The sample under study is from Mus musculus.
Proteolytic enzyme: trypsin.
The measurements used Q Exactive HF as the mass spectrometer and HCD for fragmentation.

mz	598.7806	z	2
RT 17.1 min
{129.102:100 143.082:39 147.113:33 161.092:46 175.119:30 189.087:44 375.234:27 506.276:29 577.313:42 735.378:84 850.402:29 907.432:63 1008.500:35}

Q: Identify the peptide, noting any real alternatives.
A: TSTGDGTAMVTR
ID confidence: secure, 99%

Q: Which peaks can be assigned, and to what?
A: 161.092 (a2) | 175.119 (y1) | 189.087 (b2) | 375.234 (y3) | 506.276 (y4) | 577.313 (y5) | 735.378 (y7) | 850.402 (y8) | 907.432 (y9)

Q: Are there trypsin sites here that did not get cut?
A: Missed cleavages: none.

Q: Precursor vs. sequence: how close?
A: The calculated m/z comes out at 598.7824, for an error of -3.1 ppm.

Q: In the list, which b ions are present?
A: b2.

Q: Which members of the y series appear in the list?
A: y1, y3, y4, y5, y7, y8 and y9.